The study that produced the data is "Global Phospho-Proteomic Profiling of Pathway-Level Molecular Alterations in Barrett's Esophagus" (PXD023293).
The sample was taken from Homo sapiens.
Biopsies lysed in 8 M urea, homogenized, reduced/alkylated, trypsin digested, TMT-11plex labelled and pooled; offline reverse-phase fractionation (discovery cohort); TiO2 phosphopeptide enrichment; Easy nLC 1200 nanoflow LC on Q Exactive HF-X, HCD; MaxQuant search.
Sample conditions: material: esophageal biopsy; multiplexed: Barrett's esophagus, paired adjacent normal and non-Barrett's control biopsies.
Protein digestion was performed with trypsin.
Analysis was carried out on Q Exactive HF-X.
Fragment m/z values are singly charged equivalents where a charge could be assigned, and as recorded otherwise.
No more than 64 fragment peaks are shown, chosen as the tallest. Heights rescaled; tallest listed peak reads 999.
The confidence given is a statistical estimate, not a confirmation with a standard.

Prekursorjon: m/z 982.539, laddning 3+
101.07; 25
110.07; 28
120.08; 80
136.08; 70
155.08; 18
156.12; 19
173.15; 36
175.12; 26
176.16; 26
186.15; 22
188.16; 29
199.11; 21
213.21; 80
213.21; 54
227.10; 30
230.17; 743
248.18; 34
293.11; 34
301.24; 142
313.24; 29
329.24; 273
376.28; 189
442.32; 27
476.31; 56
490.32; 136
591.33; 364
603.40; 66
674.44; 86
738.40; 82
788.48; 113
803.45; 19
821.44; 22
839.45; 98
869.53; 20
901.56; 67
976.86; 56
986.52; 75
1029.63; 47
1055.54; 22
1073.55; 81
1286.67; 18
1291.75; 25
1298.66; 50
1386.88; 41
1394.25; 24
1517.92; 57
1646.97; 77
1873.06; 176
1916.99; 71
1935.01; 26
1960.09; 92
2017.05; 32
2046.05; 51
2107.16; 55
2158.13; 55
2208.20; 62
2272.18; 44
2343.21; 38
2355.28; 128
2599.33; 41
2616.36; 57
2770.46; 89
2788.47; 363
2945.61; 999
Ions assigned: 376.28 is y1, 490.32 is y2, 603.40 is y3, 674.44 is y4, 788.48 is y5, 901.56 is y6, 1029.63 is y7, 1386.88 is y8, 1517.92 is y9, 1646.97 is y10, 1873.06 is y12, 1960.09 is y13, 2107.16 is y14, 2208.20 is y15, 2355.28 is y16, 329.24 is b1, 476.31 is b2, 591.33 is b3, 738.40 is b4, 839.45 is b5, 986.52 is b6, 1073.55 is b7, 1916.99 is b12, 2158.13 is b14, 2272.18 is b15, 2343.21 is b16, 821.44 is b5-H2O, 1055.54 is b7-H2O, 301.24 is a1, 976.86 is p-NH3+++, 2945.61 is p, 199.11 is int PE-CO, 227.10 is int PE, 101.07 is immonium Q, 120.08 is immonium F, 230.17 is intact tag
Peptide call: [+229.1629]-VFDFTFSPEEMK[+229.1629]QLNALNK[+229.1629] (0.99)
Modifications: a TMT 6/10/11-plex tag on the N-terminus, a TMT 6/10/11-plex tag on K12 and a TMT 6/10/11-plex tag on K19; Share of listed intensity explained: 78%; Backbone bonds with an ion: 17 of 18; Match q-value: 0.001; Source protein: Aldo-keto reductase family 1 member A1 (AKR1A1, P14550); Position in protein: 276-294